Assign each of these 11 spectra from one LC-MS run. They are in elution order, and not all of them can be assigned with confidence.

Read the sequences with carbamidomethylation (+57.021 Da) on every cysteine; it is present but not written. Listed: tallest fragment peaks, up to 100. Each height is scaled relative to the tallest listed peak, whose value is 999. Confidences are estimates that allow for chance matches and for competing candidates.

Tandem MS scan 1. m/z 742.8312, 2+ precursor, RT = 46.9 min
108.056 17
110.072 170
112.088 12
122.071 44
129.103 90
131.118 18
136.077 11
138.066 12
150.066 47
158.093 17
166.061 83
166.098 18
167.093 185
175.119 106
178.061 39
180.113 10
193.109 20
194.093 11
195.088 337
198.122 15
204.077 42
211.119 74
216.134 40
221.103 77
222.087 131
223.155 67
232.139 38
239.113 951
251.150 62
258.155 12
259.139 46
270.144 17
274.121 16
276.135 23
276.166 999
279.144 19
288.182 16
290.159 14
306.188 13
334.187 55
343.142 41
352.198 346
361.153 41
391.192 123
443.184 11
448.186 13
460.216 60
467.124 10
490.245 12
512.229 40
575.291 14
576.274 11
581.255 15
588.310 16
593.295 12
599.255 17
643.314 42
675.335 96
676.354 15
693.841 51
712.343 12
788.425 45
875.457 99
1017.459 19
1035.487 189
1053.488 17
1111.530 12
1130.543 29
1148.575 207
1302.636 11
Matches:
* THLCSLSKS(+79.97)DTR 0.90
* THLCSLS(+79.97)KSDTR 0.05
The site of the modification is ambiguous.
Error: -0.8 ppm
Share of listed intensity explained: 74%
Bonds covered: 8 of 11
Source protein: Lck-interacting transmembrane adapter 1 (LIME1, Q9H400)
Taxon: Homo sapiens
Fragment annotation, assuming the first: y2+ 276.166; b2+ 239.113; b3+ 352.198; y10-H3PO4+ 1148.575; y9-H3PO4+ 1035.487; H immonium 110.072; y3+ 391.192; y1+ 175.119; y8-H3PO4+ 875.457; y6-H3PO4+ 675.335; b2-H2O+ 221.103; a2+ 211.119; int(HL-CO) 223.155; int(HL) 251.150; y4-H3PO4+ 460.216; b3-H2O+ 334.187; precursor-H3PO4++ 693.841; y2-NH3+ 259.139; y7-H3PO4+ 788.425; y11-H3PO4++ 643.314; int(LCS-H2O) 343.142; int(LCS) 361.153; b4+ 512.229; int(SK) 216.134; y1-NH3+ 158.093; b5+ 599.255; int(LC) 274.121; y5-H3PO4+ 588.310; b5-H2O+ 581.255; int(SK-H2O) 198.122; int(CSLS) 448.186; b6+ 712.343; y2-H2O+ 258.155; R-NH3 immonium 112.088

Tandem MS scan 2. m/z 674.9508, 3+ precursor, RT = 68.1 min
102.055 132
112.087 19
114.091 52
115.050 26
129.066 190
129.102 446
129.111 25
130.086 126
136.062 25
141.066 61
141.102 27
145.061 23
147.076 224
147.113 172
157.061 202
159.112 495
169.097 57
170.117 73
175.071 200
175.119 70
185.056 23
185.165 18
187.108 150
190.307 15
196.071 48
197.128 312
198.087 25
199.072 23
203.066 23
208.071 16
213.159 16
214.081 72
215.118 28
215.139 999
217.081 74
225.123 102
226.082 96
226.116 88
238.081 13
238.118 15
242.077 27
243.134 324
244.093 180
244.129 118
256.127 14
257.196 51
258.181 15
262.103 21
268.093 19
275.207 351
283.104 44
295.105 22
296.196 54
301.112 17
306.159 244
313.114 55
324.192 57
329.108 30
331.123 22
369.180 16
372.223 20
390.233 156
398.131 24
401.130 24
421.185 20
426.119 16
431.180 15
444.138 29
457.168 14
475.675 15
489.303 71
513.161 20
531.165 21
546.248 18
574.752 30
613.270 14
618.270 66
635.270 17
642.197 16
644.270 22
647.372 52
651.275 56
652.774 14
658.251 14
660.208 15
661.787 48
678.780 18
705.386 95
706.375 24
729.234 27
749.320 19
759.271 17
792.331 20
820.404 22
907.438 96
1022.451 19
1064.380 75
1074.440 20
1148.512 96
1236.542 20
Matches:
* ELVSSSSSGS(+79.97)DSDSEVDKK 0.95
Error: -0.4 ppm
Share of listed intensity explained: 62%
Bonds covered: 9 of 18
Source protein: Activated RNA polymerase II transcriptional coactivator p15 (SUB1, P53999)
Taxon: Homo sapiens
Fragment annotation: a2+ 215.139; y1-H2O+ 129.102; y2+ 275.207; b2+ 243.134; int(SS-CO) 147.076; int(SS-H2O) 157.061; int(SS) 175.071; int(SSS-H2O) 244.093; y1+ 147.113; y3+ 390.233; y3-NH3++ 187.108; a1+ 102.055; y1-NH3+ 130.086; int(DK) 244.129; b2-H2O+ 225.123; y8+ 907.438; y11-H3PO4+ 1148.512; y6+ 705.386; int(SE) 217.081; y4+ 489.303; y12-H3PO4++ 618.270; b3-H2O+ 324.192; y2-H2O+ 257.196; y13-H3PO4++ 661.787; y11-H3PO4++ 574.752; int(SG) 145.061; int(SE-H2O) 199.072; int(DS) 203.066; int(DS-H2O) 185.056; y7+ 820.404; int(SSS) 262.103; y16-H3PO4++ 792.331; y3-H2O+ 372.223; y9+ 1022.451; y10-H3PO4++ 546.248; int(LV-CO) 185.165; int(LV) 213.159; int(DSEV) 431.180; y2-NH3+ 258.181; y12-H2O++ 658.251

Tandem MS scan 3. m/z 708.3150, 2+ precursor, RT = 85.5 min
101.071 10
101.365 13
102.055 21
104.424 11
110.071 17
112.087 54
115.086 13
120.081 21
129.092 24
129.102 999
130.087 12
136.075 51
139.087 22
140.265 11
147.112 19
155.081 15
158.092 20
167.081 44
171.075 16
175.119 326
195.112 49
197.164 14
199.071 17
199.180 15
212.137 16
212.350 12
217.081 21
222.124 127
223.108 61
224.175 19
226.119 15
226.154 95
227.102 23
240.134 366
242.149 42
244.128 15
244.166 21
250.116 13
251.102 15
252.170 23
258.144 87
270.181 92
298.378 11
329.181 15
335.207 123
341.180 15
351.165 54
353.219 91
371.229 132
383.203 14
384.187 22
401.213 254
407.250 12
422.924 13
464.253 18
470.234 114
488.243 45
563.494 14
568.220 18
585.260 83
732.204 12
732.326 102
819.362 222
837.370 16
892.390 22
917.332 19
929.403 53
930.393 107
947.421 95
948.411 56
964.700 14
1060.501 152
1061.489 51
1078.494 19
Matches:
* EKLQSFDS(+79.97)PER 0.98
Error: +1.7 ppm
Share of listed intensity explained: 47%
Bonds covered: 5 of 10
Source protein: RNA-binding protein 6 (RBM6, P78332)
Taxon: Homo sapiens
Fragment annotation: b2-H2O+ 240.134; y1+ 175.119; y3+ 401.213; y7-H3PO4+ 819.362; y9-H3PO4+ 1060.501; b3+ 371.229; y4-H3PO4+ 470.234; y6-H3PO4+ 732.326; y8-H3PO4+ 947.421; b3-H2O+ 353.219; b2+ 258.144; y5-H3PO4+ 585.260; R-NH3 immonium 112.087; int(LQ) 242.149; int(PE) 227.102; y3-NH3+ 384.187; F immonium 120.081; a1+ 102.055; y1-NH3+ 158.092; y7+ 917.332; int(LQS) 329.181; y3-H2O+ 383.203; Q immonium 101.071

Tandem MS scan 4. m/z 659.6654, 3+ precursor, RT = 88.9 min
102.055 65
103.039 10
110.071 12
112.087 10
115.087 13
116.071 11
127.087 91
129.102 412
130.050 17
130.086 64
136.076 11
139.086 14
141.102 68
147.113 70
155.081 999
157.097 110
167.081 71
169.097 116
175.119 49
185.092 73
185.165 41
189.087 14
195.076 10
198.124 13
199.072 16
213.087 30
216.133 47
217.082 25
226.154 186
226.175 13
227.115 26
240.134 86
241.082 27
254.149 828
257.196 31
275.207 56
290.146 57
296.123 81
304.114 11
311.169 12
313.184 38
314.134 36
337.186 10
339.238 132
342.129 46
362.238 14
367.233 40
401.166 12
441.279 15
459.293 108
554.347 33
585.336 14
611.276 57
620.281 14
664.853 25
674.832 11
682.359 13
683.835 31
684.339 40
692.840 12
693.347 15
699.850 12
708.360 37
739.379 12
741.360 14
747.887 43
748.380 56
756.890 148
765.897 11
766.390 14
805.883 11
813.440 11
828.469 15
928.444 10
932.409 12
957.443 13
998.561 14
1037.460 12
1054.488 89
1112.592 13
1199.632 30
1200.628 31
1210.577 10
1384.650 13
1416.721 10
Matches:
* PGVIPSESNGLSRGS(+79.97)PSKK 0.90
* PGVIPSESNGLS(+79.97)RGSPSKK 0.10
The site of the modification is ambiguous.
Error: +0.8 ppm
Share of listed intensity explained: 75%
Bonds covered: 7 of 18
Source protein: Ubiquitin carboxyl-terminal hydrolase 1 (USP1, O94782)
Taxon: Homo sapiens
Fragment annotation, assuming the first: b2+ 155.081; b3+ 254.149; y1-H2O+ 129.102; a3+ 226.154; y15-H3PO4++ 756.890; a4+ 339.238; int(GV) 157.097; y4+ 459.293; a2+ 127.087; int(PSE-H2O) 296.123; int(PS) 185.092; int(PS-H2O) 167.081; y1+ 147.113; E immonium 102.055; y1-NH3+ 130.086; y2+ 275.207; int(SK) 216.133; b4+ 367.233; int(PSK) 313.184; y14-H3PO4++ 708.360; int(PSE) 314.134; y2-H2O+ 257.196; int(SE) 217.082; y13-H3PO4++ 664.853; int(SE-H2O) 199.072; y8-H3PO4+ 828.469; y4-H2O+ 441.279; int(SE-CO) 189.087; y6-H3PO4+ 585.336; y3+ 362.238; int(SK-H2O) 198.124; int(PSES) 401.166; y15++ 805.883; y16-H3PO4++ 813.440; int(SES) 304.114; R-NH3 immonium 112.087

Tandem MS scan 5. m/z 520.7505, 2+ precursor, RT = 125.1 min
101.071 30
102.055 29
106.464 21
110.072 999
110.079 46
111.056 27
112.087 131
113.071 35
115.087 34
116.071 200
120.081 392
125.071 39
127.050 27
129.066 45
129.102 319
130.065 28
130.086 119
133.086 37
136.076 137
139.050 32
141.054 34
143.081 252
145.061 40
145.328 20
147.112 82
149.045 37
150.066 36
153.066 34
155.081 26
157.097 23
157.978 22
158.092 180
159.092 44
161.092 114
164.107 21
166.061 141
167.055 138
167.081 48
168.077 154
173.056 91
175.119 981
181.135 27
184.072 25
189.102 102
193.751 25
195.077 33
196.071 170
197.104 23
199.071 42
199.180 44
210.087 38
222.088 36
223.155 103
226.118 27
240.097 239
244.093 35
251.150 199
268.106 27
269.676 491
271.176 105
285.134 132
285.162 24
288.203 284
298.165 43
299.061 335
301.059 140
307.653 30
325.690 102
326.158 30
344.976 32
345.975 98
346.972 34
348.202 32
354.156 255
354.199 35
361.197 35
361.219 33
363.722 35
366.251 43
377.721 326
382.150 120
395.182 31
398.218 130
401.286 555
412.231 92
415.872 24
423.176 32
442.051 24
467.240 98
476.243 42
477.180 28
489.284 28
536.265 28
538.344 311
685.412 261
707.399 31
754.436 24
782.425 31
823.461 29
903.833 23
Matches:
* TSS(+79.97)FHLLR 0.90
Error: +1.2 ppm
Share of listed intensity explained: 52%
Bonds covered: 5 of 7
Source protein: Proline-rich protein 12 (PRR12, Q9ULL5)
Taxon: Homo sapiens
Fragment annotation: H immonium 110.072; y1+ 175.119; y3+ 401.286; y4++ 269.676; F immonium 120.081; y6-H3PO4++ 377.721; y4+ 538.344; y2+ 288.203; y5+ 685.412; int(HL) 251.150; y1-NH3+ 158.092; int(FH) 285.134; R-NH3 immonium 112.087; int(FHL) 398.218; a2+ 161.092; y2-NH3+ 271.176; int(HL-CO) 223.155; y6-H3PO4+ 754.436

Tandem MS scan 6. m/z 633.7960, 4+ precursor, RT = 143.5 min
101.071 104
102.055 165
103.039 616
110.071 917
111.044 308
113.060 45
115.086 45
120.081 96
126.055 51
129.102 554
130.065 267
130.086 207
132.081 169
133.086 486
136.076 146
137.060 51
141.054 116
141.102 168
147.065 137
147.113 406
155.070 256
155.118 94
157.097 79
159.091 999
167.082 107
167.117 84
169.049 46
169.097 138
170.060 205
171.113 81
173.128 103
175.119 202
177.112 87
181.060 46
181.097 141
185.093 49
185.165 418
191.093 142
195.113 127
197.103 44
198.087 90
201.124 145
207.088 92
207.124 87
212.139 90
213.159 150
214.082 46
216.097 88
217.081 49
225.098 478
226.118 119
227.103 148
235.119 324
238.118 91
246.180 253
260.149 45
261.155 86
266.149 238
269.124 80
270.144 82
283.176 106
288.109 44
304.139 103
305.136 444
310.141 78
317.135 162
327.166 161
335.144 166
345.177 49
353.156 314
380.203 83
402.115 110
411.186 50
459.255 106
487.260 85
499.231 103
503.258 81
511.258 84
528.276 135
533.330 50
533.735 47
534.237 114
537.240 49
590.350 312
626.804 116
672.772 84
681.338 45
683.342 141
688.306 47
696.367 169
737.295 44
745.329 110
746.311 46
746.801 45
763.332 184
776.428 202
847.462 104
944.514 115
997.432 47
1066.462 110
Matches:
* HSQPSPEPHS(+79.97)PTEPPAWGSSIVK 0.95
* HSQPSPEPHSPT(+79.97)EPPAWGSSIVK 0.05
The site of the modification is ambiguous.
Error: +2.6 ppm
Share of listed intensity explained: 43%
Bonds covered: 12 of 22
Source protein: DENN domain-containing protein 4C (DENND4C, Q5VZ89)
Taxon: Homo sapiens
Fragment annotation, assuming the first: W immonium 159.091; H immonium 110.071; y1-H2O+ 129.102; b2+ 225.098; y1+ 147.113; b3+ 353.156; y6+ 590.350; y2+ 246.180; int(PPA) 266.149; y1-NH3+ 130.086; y7+ 776.428; b7+ 763.332; b3-H2O+ 335.144; E immonium 102.055; y9+ 944.514; b10-H3PO4+ 1066.462; b7-H2O+ 745.329; int(PHS(+79.97)) 402.115; y8+ 847.462; Q immonium 101.071; b9++ 499.231; b2-H2O+ 207.088; b12-H2O++ 672.772; y7-NH3++ 380.203; b5++ 269.124; y5+ 533.330; int(PSPE) 411.186; int(GSSI) 345.177; b5+ 537.240; b10-H3PO4++ 533.735; a2+ 197.103; b13-H2O++ 737.295

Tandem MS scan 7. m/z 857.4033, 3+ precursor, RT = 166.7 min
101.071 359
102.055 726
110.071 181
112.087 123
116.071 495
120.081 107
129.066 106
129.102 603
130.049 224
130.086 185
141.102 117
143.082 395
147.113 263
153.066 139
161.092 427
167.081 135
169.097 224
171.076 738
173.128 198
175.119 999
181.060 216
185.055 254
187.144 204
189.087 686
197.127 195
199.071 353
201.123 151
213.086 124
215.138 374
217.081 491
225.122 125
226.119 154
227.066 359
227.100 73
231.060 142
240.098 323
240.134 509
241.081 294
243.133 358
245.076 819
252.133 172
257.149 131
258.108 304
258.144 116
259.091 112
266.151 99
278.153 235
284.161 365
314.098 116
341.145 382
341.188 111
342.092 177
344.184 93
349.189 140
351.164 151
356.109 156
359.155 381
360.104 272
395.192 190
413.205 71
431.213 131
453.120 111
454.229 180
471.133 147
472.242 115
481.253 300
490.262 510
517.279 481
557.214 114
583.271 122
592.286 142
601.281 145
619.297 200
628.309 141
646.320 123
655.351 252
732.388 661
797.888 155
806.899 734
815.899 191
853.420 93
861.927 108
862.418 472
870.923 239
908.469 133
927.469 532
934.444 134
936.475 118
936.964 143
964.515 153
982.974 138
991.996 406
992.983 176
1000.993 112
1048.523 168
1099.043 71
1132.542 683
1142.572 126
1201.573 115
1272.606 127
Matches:
* STSTLEIQPSRAS(+79.97)PTSDIESVER 0.75
* STSTLEIQPS(+79.97)RASPTSDIESVER 0.20
The site of the modification is ambiguous.
Source protein: DDB1- and CUL4-associated factor 5 (DCAF5, Q96JK2)
Taxon: Homo sapiens
Fragment annotation, assuming the first: y1+ 175.119; b2-H2O+ 171.076; y15-H3PO4++ 806.899; E immonium 102.055; b2+ 189.087; y10+ 1132.542; b7+ 732.388; b18-H3PO4++ 927.469; y4+ 490.262; a2+ 161.092; b19-H3PO4++ 991.996; b4-H2O+ 359.155; Q immonium 101.071; b3-H2O+ 258.108; b17-H3PO4++ 870.923; b6+ 619.297; y19-H3PO4++ 1048.523; b6-H2O+ 601.281; y8+ 934.444; int(STLE) 431.213; y12-H3PO4+ 1272.606; y21-H3PO4++ 1142.572; R-NH3 immonium 112.087; b5-H2O+ 472.242; y11-H3PO4+ 1201.573; y20-H3PO4++ 1099.043

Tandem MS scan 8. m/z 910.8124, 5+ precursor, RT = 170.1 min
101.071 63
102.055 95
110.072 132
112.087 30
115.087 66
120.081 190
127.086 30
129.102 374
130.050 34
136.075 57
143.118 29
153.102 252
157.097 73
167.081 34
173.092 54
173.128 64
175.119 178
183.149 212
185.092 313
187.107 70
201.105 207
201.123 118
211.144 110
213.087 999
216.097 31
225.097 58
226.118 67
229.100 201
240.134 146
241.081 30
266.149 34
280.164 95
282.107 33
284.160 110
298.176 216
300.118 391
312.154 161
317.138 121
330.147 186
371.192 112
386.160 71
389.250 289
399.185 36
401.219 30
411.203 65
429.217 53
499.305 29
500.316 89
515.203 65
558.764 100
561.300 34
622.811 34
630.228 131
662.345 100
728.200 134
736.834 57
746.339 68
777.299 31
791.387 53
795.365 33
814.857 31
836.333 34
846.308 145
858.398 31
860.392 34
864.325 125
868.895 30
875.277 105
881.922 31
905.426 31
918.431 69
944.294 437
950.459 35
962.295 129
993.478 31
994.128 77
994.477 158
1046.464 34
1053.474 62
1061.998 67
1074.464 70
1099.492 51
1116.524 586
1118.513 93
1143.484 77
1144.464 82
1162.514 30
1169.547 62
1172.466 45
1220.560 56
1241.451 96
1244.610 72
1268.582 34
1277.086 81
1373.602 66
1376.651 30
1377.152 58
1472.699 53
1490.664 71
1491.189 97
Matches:
* RCS(+79.97)EDFSPLSPDVPMTVNTVDHSHSTTVEKPNNETGDITR 0.98
Error: +2.0 ppm
Share of listed intensity explained: 47%
Bonds covered: 16 of 39
Source protein: Zinc finger FYVE domain-containing protein 16 (ZFYVE16, Q7Z3T8)
Taxon: Homo sapiens
Fragment annotation: y10+ 1116.524; b7-H2O+ 944.294; b2-NH3+ 300.118; y3+ 389.250; int(SPL) 298.176; F immonium 120.081; int(PMT) 330.147; y1+ 175.119; int(PDV) 312.154; b5+ 728.200; H immonium 110.072; b5-H3PO4+ 630.228; b7+ 962.295; b7-H3PO4+ 864.325; b2+ 317.138; b6+ 875.277; y6+ 662.345; y10++ 558.764; b10-H2O+ 1241.451; E immonium 102.055; int(SPL-H2O) 280.164; y27+++ 994.128; y11+ 1244.610; b3-H3PO4+ 386.160; b27-H3PO4++ 1490.664; b9-H3PO4+ 1074.464; y19++ 1061.998; b12-H3PO4+ 1373.602; b4-H3PO4+ 515.203; y25++ isotope 1377.152; b13-H3PO4++ 736.834; y7+ 791.387; int(VPMT) 429.217; y10-NH3+ 1099.492; int(SPDV) 399.185; y11++ 622.811; y5+ 561.300; y8+ 905.426; b6-H3PO4+ 777.299; y18++ 993.478; y25++ 1376.651; R-NH3 immonium 112.087

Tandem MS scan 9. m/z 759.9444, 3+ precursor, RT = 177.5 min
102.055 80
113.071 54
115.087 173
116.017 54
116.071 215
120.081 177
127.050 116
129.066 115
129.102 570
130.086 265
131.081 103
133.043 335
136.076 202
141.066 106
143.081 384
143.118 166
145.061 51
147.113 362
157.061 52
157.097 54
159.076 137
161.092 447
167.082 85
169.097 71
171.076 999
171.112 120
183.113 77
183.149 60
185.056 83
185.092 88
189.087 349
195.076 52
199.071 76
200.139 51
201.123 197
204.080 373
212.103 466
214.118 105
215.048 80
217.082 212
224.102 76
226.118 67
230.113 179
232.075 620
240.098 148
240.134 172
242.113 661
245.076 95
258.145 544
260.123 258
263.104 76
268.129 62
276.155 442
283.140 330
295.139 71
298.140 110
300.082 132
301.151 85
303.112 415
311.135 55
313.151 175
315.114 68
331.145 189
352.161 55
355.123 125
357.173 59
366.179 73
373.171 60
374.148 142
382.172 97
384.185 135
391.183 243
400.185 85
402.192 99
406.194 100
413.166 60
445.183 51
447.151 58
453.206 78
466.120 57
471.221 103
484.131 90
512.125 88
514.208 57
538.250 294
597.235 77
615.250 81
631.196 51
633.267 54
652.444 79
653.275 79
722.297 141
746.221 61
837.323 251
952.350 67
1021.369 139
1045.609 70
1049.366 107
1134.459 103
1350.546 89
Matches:
* TSAAACAVTDLS(+79.97)DDS(+79.97)DFDEK 0.90
* TSAAACAVT(+79.97)DLSDDS(+79.97)DFDEK 0.10
The site of the modification is ambiguous.
Error: +1.9 ppm
Share of listed intensity explained: 53%
Bonds covered: 8 of 19
Source protein: Something about silencing protein 10 (UTP3, Q9NQZ2)
Taxon: Homo sapiens
Fragment annotation, assuming the first: b2-H2O+ 171.076; b3-H2O+ 242.113; y1-H2O+ 129.102; y2-H2O+ 258.145; int(SAA-H2O) 212.103; a2+ 161.092; y2+ 276.155; int(AAC) 303.112; y1+ 147.113; b2+ 189.087; C(cam) immonium 133.043; y4+ 538.250; y1-NH3+ 130.086; b3+ 260.123; y7-H3PO4+ 837.323; y3+ 391.183; int(CAV) 331.145; int(SAA) 230.113; F immonium 120.081; b4-H2O+ 313.151; int(AAAC) 374.148; y6-H3PO4+ 722.297; b5-H2O+ 384.185; int(AAA) 214.118; int(SAAA) 301.151; b7-H2O+ 615.250; E immonium 102.055; y5+ 653.275; y8-H3PO4+ 952.350; y3-H2O+ 373.171; b7+ 633.267

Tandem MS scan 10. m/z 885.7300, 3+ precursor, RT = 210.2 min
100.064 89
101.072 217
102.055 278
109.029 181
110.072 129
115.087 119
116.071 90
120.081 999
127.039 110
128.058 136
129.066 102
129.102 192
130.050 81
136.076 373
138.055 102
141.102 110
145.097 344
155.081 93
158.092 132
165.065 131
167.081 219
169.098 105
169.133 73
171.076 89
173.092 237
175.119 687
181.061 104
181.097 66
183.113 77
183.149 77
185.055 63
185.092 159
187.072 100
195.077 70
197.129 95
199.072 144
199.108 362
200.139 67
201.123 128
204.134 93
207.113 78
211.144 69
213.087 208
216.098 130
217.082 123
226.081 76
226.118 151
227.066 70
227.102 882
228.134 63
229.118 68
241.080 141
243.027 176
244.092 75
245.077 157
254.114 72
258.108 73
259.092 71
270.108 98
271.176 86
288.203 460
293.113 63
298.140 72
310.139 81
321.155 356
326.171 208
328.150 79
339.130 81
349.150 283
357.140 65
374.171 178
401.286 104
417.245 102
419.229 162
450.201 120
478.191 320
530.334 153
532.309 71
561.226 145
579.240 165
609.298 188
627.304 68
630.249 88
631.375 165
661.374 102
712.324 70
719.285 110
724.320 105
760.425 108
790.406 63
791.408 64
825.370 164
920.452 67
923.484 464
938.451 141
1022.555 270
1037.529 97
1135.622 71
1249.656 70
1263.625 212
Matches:
* (-17.03)-QASPETSAS(+79.97)PDGSQNLVYETELLR 0.55
* (-17.03)-QAS(+79.97)PETSASPDGSQNLVYETELLR 0.15
* (-17.03)-QASPETSASPDGS(+79.97)QNLVYETELLR 0.10
* (-17.03)-QASPETS(+79.97)ASPDGSQNLVYETELLR 0.05
The site of the modification is ambiguous.
Source protein: Golgin subfamily B member 1 (GOLGB1, Q14789)
Taxon: Homo sapiens
Fragment annotation, assuming the first: y1+ 175.119; y7+ 923.484; y2+ 288.203; Y immonium 136.076; b5-H2O+ 478.191; b4-H2O+ 349.150; E immonium 102.055; y8+ 1022.555; Q immonium 101.072; y5+ 631.375; b6-H2O+ 579.240; y4+ 530.334; y1-NH3+ 158.092; b2-H2O+ 165.065; y6+ 760.425; y3+ 401.286; b3+ 270.108; a2+ 155.081; y2-NH3+ 271.176; int(PET-H2O) 310.139; int(PET) 328.150; y9+ 1135.622; int(PDGS) 357.140

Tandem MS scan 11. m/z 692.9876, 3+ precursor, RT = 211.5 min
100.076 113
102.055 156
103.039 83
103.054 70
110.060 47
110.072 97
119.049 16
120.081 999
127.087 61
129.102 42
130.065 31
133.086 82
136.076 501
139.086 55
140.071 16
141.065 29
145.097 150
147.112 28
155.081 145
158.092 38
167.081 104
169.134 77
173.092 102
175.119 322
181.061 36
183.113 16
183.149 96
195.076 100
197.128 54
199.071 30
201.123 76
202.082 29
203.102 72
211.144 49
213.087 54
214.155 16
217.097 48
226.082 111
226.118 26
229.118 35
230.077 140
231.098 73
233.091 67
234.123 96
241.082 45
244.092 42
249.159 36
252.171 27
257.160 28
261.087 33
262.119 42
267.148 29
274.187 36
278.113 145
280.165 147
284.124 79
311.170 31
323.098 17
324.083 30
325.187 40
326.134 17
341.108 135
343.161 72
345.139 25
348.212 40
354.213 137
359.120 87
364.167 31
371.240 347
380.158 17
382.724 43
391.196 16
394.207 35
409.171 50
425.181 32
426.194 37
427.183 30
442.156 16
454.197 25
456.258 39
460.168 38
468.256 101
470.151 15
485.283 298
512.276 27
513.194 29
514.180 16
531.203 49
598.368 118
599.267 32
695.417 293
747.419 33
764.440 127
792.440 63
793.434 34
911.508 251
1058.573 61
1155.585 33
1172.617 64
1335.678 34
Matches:
* ATENDIYNFFS(+79.97)PLNPVR 0.99
Error: +2.7 ppm
Share of listed intensity explained: 75%
Bonds covered: 8 of 16
Fragment annotation: F immonium 120.081; Y immonium 136.076; y3+ 371.240; y1+ 175.119; y4+ 485.283; y6+ 695.417; y8-H3PO4+ 911.508; E immonium 102.055; a2+ 145.097; int(YN) 278.113; b2-H2O+ 155.081; int(ND) 230.077; y3-NH3+ 354.213; int(END-H2O) 341.108; y7-H3PO4+ 764.440; y5+ 598.368; int(EN-H2O) 226.082; b2+ 173.092; y4-NH3+ 468.256; int(NF-CO) 234.123; int(PL-CO) 183.149; int(END) 359.120; b3-H2O+ 284.124; int(PV-CO) 169.134; int(DI-CO) 201.123; int(TE) 231.098; int(TE-CO) 203.102; int(NDI) 343.161; y10-H3PO4+ 1172.617; y9-H3PO4+ 1058.573; int(TE-H2O) 213.087; int(PV) 197.128; int(PL) 211.144; b5+ 531.203; y7-H3PO4++ 382.724; int(EN) 244.092; int(NF) 262.119; int(PLN) 325.187; y6++ 348.212; y8-H3PO4++ 456.258; int(TEND) 460.168; y1-NH3+ 158.092; y2+ 274.187; int(DI) 229.118; y11-H3PO4+ 1335.678; int(YNF) 425.181; int(NPV) 311.170; b5-H2O+ 513.194; int(ND-CO) 202.082; y2-NH3+ 257.160; int(TEN) 345.139; b5-NH3+ 514.180; int(IYN) 391.196

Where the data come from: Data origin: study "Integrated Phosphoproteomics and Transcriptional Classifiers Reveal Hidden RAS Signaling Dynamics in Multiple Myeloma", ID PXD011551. Sample origin: Homo sapiens. The sample: health: multiple myeloma; strain: MM.1S; extract: phosphopeptide enrichment (Fe3+-IMAC). The protease here was trypsin. The mass spectrometer used was Q Exactive Plus, with HCD as the fragmentation method.